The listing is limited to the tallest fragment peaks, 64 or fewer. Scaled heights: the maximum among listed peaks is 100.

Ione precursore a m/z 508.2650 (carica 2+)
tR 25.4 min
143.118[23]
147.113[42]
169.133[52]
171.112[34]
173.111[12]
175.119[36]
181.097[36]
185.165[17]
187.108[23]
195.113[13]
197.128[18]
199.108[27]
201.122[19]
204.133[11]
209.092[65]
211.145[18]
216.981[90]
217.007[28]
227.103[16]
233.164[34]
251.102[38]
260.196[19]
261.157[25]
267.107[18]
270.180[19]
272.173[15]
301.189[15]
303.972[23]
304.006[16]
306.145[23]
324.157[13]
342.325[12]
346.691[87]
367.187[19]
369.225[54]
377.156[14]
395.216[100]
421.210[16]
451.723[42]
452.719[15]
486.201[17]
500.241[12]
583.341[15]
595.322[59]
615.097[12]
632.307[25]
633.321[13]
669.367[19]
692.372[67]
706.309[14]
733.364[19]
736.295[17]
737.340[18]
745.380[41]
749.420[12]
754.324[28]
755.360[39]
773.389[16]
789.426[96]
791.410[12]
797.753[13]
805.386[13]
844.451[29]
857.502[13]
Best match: EPPPPEPPR
ID confidence: 99%
Alternative assignments: none close
Mods: none
Elemental formula: C46H70N12O14
Calculated mass: 1014.5134 Da
Error: +2.0 ppm
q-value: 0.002
Protein's organism: Bos taurus
Observed mass: 1014.515 Da
Fragment matches: 175.12 y1, 199.11 a2, 209.09 b2-H2O, 227.10 b2, 272.17 y2, 306.15 b3-H2O, 324.16 b3, 346.69 y6²⁺, 369.23 y3, 395.22 y7²⁺, 421.21 b4, 595.32 y5, 692.37 y6, 789.43 y7

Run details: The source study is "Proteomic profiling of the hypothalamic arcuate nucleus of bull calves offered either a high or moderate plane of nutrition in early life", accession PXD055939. Organism of origin: Bos taurus. Recorded for this sample: material: hypothalamic arcuate nucleus. Digestion of the proteins employed trypsin. Acquisition details: instrument Q Exactive HF, fragmentation HCD.